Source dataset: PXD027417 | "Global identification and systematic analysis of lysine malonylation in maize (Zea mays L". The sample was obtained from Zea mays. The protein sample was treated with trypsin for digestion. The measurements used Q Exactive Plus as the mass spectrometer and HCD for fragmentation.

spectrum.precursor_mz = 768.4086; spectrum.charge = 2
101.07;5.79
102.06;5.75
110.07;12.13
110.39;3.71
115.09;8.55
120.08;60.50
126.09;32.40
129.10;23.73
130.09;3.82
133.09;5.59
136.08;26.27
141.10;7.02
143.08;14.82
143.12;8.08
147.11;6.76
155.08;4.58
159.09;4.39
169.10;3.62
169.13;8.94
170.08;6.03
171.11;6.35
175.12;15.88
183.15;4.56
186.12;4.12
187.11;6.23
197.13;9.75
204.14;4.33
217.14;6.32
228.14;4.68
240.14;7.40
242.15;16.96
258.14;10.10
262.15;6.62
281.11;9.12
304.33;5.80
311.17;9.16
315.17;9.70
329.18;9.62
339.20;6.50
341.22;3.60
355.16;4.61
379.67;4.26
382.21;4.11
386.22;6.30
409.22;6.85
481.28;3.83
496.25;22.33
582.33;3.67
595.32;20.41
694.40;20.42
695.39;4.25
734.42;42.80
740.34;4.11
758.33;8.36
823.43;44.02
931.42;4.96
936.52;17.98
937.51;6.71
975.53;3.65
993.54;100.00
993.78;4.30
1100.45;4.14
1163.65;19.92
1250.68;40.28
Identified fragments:
175.12: y1
262.15: y2
409.22: y3
496.25: y4
595.32: y5
694.40: y6
823.43: y7
936.52: y8
993.54: y9
143.08: b2
242.15: b3
329.18: b4
975.53: y9-18
311.17: b4-18
115.09: a2
143.12: internal AV-28
169.10: internal VS-18
171.11: internal AV
187.11: internal VS
240.14: internal AVS-18
258.14: internal AVS
102.06: immonium E
120.08: immonium F
695.39: y6 M+1
Matches:
- AAVSK[+86.0004]GIEVVSFSR: high, 99%
Modifications: malonylation on K5
Elemental formula: C67H110N18O23
Theoretical neutral mass: 1534.7991 Da
Explained intensity: 53%
Cleavages seen: 12 of 13
Precursor neutral mass: 1534.803 Da
Order not fixed by the main ion series: none